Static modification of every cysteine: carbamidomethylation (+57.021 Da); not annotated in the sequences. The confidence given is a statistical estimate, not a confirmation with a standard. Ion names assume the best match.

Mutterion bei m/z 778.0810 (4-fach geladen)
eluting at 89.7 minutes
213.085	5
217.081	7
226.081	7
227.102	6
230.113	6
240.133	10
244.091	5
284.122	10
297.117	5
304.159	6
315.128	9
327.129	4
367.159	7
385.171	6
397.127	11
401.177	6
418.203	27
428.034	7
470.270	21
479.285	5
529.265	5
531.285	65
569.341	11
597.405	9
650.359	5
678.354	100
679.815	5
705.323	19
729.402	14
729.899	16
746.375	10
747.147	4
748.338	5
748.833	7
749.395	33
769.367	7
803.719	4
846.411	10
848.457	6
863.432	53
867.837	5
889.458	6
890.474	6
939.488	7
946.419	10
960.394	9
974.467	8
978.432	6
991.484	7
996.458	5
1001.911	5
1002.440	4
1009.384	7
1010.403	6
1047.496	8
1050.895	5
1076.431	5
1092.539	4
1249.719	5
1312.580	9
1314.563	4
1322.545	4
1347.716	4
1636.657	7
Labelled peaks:
ion	m/z
int NE-H2O	226.081
int EP	227.102
int TQ	230.113
int NE	244.091
int EPG	284.122
b3-H2O	297.117
y2	304.159
b3	315.128
int PGET	385.171
y3-NH3	401.177
y3	418.203
y4	531.285
y5	678.354
y12-NH3++	679.815
y6	749.395
y7-NH3	846.411
y7	863.432
b18-H3PO4++	960.394
y8-NH3	974.467
y8	991.484
b18++	1009.384
b19-H2O++	1050.895
y9	1092.539
b15-H3PO4	1636.657
Top hit: GEQGEDGS[+79.9663]EEKHLEEPGETQNAFLNER
Posterior probability: 0.90
PTMs: phosphorylation on S8
Precursor error: +0.1 ppm
Share of listed intensity explained: 57%
Backbone bonds with an ion: 9 of 26
Order not shown by the fragments: G1-Q3, G4-E18, E26-R27

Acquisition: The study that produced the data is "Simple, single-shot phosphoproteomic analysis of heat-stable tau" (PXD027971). The study's record names Macaca mulatta and Rattus norvegicus. Experimental condition: material: dorsolateral prefrontal cortex; time: 7 years of age; age group: young; extract: heat-stable fraction, TiO2 phosphopeptide enrichment. Cleaved with trypsin. Acquisition instrument: Q Exactive.